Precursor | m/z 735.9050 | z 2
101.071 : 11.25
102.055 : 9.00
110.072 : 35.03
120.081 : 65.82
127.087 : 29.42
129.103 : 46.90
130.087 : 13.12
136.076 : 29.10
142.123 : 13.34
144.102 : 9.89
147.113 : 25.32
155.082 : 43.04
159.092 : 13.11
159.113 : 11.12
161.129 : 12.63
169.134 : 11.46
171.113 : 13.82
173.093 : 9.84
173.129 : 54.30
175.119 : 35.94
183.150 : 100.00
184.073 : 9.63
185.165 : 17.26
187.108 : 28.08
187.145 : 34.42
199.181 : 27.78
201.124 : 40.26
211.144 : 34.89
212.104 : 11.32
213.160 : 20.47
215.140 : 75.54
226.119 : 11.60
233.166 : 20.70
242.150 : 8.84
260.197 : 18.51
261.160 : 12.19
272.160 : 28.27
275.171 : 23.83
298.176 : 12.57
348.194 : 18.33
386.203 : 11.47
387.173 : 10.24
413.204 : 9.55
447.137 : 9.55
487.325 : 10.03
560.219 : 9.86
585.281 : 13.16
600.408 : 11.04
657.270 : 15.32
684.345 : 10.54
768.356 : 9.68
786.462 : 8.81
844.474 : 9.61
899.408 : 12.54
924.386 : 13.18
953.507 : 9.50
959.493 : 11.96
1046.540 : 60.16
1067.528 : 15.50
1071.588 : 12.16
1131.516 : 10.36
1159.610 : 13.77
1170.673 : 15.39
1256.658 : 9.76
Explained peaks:
| m/z | ion |
|---|---|
| 147.113 | y1 |
| 260.197 | y2 |
| 487.325 | y4 |
| 600.408 | y5 |
| 844.474 | y7 |
| 959.493 | y8 |
| 1046.540 | y9 |
| 1159.610 | y10 |
| 1256.658 | y11 |
| 215.140 | b2 |
| 129.103 | y1-H2O |
| 130.087 | y1-NH3 |
| 187.145 | a2 |
| 298.176 | int. PLS |
| 413.204 | int. PLSD |
| 447.137 | int. SDED |
| 657.270 | int. PLSDED |
| 101.071 | Q immonium |
| 102.055 | E immonium |
Best hit: ITPLSDEDIQVLK - near certain
Modifications: none
Matched intensity: 30%
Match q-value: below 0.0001
From protein: 26S proteasome regulatory subunit 7 homolog (rpt-1, Q7SDQ8)
Residues: 26-38
Organism: Neurospora crassa
Neutral mass: 1469.795 Da
Stretches of unproven order: I1-T2, E7-D8, Q10-V11

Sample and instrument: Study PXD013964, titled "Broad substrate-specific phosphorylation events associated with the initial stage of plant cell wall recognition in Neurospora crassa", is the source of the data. Organism(s): Neurospora crassa. Protease for the digest: trypsin. MS instrument: Q Exactive.